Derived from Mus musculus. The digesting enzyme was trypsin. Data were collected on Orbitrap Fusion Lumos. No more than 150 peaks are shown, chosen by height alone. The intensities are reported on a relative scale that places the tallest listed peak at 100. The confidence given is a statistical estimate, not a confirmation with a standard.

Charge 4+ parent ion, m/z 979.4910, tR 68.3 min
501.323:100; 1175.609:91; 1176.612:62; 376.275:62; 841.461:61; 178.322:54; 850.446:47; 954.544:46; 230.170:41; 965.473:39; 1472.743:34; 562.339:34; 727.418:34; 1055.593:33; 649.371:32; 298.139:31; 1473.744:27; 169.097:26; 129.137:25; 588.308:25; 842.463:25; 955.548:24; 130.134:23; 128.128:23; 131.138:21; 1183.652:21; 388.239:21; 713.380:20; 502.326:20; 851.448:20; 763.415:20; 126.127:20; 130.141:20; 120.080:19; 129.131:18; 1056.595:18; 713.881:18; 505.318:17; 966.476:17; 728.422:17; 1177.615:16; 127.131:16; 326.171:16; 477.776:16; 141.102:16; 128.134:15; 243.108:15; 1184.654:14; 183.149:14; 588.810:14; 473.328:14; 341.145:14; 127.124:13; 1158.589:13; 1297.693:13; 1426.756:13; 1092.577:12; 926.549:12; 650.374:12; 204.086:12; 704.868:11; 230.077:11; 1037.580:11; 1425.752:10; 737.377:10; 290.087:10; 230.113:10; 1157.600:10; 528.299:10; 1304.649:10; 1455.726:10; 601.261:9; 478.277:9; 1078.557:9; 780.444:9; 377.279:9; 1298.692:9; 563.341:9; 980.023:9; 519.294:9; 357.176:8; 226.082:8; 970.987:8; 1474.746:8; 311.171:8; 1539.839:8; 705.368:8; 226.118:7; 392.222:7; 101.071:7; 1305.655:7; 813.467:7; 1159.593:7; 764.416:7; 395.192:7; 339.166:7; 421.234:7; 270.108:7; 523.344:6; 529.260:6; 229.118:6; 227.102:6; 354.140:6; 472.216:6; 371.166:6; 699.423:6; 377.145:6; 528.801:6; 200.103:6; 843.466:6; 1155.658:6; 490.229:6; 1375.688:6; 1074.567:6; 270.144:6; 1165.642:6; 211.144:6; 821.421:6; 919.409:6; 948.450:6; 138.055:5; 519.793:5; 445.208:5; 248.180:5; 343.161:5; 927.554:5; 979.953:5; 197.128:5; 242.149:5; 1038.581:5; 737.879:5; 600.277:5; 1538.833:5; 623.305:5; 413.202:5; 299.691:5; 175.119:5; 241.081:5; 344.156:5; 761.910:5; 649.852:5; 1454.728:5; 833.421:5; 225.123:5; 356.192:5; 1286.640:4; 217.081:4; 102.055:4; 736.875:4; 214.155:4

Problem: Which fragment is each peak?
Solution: 376.28 (y_1); 505.32 (y_2); 562.34 (y_3); 649.37 (y_4); 763.42 (y_5); 850.45 (y_6); 965.47 (y_7); 1078.56 (y_8); 1175.61 (y_9); 588.31 (y_9^2); 1304.65 (y_10); 1375.69 (y_11); 1472.74 (y_12); 736.88 (y_12^2); 388.24 (b_2); 501.32 (b_3); 727.42 (b_5); 841.46 (b_6); 954.54 (b_7); 1055.59 (b_8); 1183.65 (b_9); 1297.69 (b_10); 1425.75 (b_11); 1538.83 (b_12); 833.42 (y_6-NH3); 948.45 (y_7-NH3); 1157.60 (y_9-H2O); 1158.59 (y_9-NH3); 1286.64 (y_10-H2O); 1454.73 (y_12-H2O); 1455.73 (y_12-NH3); 1037.58 (b_8-H2O); 1165.64 (b_9-H2O); 473.33 (a_3); 699.42 (a_5); 813.47 (a_6); 926.55 (a_7); 1155.66 (a_9); 1305.66 (p^3); 141.10 (int PA-CO); 169.10 (int PA); 183.15 (int LP-CO); 200.10 (int AQ); 211.14 (int LP); 214.16 (int QI-CO); 217.08 (int DT); 227.10 (int PE); 229.12 (int ID); 230.08 (int DN); 230.11 (int TQ); 242.15 (int QI); 243.11 (int QN); 298.14 (int PAE); 326.17 (int PLD); 339.17 (int ENL-H2O); 341.15 (int PEN); 343.16 (int LDN); 344.16 (int TQN); 356.19 (int NQI); 357.18 (int ENL); 371.17 (int QNQ); 377.15 (int DNF); 395.19 (int PAEP); 413.20 (int PLDS); 445.21 (int FPAE); 472.22 (int TQNQ); 490.23 (int LDNF); 623.31 (int PAEPLD); 101.07 (Imm-Q); 102.06 (Imm-E); 120.08 (Imm-F); 230.17 (tag ion); 126.13 (tag reporter); 127.12 (tag reporter); 127.13 (tag reporter); 128.13 (tag reporter); 128.13 (tag reporter); 129.13 (tag reporter); 129.14 (tag reporter); 130.13 (tag reporter); 130.14 (tag reporter); 131.14 (tag reporter); 377.28 (y_1 isotope); 502.33 (b_3 isotope); 563.34 (y_3 isotope); 588.81 (y_9^2 isotope); 650.37 (y_4 isotope); 728.42 (b_5 isotope); 764.42 (y_5 isotope); 842.46 (b_6 isotope); 843.47 (b_6 2nd isotope); 851.45 (y_6 isotope); 927.55 (a_7 isotope); 955.55 (b_7 isotope); 966.48 (y_7 isotope); 1038.58 (b_8-H2O isotope); 1056.60 (b_8 isotope); 1159.59 (y_9-NH3 isotope); 1176.61 (y_9 isotope); 1177.62 (y_9 2nd isotope); 1184.65 (b_9 isotope); 1298.69 (b_10 isotope); 1426.76 (b_11 isotope); 1473.74 (y_12 isotope); 1474.75 (y_12 2nd isotope); 1539.84 (b_12 isotope)

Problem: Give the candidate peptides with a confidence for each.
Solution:
1) (+229.16)-GTLPENLTQNQIDTAQLDNFPAEPLDSNSGEK(+229.16) (prob. 90%)

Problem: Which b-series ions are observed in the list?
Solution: b2, b3, b5, b6, b7, b8, b9, b10, b11 and b12.